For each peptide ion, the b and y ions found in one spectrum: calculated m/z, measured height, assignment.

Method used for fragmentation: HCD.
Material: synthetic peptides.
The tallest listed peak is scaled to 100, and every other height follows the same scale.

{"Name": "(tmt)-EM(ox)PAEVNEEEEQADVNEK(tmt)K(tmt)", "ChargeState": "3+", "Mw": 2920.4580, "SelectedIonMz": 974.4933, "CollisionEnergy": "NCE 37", "data": {"359.213": [100.0, "b1"],"367.270": [10.0, "y2++"],"376.276": [39.0, "y1"],"431.792": [5.0, "y3++"],"488.813": [7.0, "y4++"],"506.248": [37.0, "b2"],"538.347": [26.0, "y5++"],"595.861": [4.0, "y6++"],"631.379": [5.0, "y7++"],"674.338": [11.0, "b4"],"695.409": [4.0, "y8++"],"733.534": [23.0, "y2"],"759.930": [3.0, "y9++"],"803.381": [31.0, "b5"],"824.451": [2.0, "y10++"],"862.576": [11.0, "y3"],"888.973": [1.0, "y11++"],"902.449": [10.0, "b6"],"953.494": [14.0, "y12++"],"976.619": [21.0, "y4"],"1016.492": [6.0, "b7"],"1075.688": [16.0, "y5"],"1145.535": [3.0, "b8"],"1190.714": [11.0, "y6"],"1261.752": [11.0, "y7"],"1274.577": [2.0, "b9"],"1389.810": [4.0, "y8"],"1518.853": [3.0, "y9"],"1647.895": [2.0, "y10"],"1776.938": [1.0, "y11"]}}

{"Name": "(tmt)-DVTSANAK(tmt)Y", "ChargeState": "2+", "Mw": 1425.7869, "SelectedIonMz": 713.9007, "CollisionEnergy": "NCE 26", "data": {"182.081": [8.0, "y1"],"345.197": [39.0, "b1"],"444.266": [45.0, "b2"],"539.339": [12.0, "y2"],"545.313": [32.0, "b3"],"610.376": [16.0, "y3"],"623.364": [100.0, "b8++"],"703.382": [18.0, "b5"],"724.419": [23.0, "y4"],"795.456": [15.0, "y5"],"817.425": [15.0, "b6"],"882.488": [35.0, "y6"],"888.462": [19.0, "b7"],"983.536": [66.0, "y7"],"1082.604": [41.0, "y8"]}}

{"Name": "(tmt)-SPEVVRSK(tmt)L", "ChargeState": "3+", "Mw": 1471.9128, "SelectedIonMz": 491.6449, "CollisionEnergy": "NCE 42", "data": {"132.102": [6.0, "y1"],"317.202": [55.0, "b1"],"366.750": [3.0, "y4++"],"414.255": [3.0, "b2"],"416.284": [3.0, "y5++"],"449.271": [9.0, "b6++"],"465.819": [21.0, "y6++"],"489.360": [17.0, "y2"],"492.787": [2.0, "b7++"],"543.298": [100.0, "b3"],"576.392": [45.0, "y3"],"578.866": [40.0, "y8++"],"642.366": [50.0, "b4"],"732.493": [2.0, "y4"],"741.434": [10.0, "b5"],"831.561": [2.0, "y5"],"984.568": [3.0, "b7"]}}